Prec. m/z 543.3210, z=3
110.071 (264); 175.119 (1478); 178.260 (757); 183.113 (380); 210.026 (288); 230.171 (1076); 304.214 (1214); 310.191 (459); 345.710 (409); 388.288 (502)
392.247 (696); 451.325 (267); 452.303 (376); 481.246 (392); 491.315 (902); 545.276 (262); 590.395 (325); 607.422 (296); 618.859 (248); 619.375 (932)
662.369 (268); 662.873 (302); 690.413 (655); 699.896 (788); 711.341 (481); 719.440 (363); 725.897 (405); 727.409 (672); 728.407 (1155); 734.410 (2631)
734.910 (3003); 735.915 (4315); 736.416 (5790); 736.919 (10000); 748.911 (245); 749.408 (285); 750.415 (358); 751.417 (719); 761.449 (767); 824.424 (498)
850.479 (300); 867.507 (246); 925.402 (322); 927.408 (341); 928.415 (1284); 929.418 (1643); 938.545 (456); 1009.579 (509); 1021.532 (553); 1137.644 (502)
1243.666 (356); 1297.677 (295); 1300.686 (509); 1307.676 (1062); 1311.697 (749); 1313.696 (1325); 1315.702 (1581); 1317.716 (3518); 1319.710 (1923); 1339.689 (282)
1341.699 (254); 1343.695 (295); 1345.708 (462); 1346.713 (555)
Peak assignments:
175.119  y1 +R
607.422  y2 +K[TMTpro]
304.214  y2^2
867.507  y4 +ME
938.545  y5 +A
1009.579  y6 +A
1137.644  y7 +Q
618.859  y8^2 +V
392.247  b1 +[TMTpro]-S
491.315  b2 +V
619.375  b3 +Q
690.413  b4 +A
761.449  b5 +A
1021.532  b7 +ME
590.395  y2-NH3
719.440  y3-NH3
850.479  y4-NH3
Sequences that fit:
* [TMTpro]-SVQAAMEK[TMTpro]R, probability 0.99
Calculated mass: 1626.9373 Da
Bonds covered: 7 of 8
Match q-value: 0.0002
Protein's organism: Mus musculus

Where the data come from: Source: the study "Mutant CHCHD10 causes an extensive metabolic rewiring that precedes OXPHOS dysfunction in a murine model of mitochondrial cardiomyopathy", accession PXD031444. The sample material stems from Mus musculus. Experimental condition: material: heart. The peptides result from digestion with trypsin. Recorded with HCD fragmentation (instrument: Orbitrap Fusion Lumos).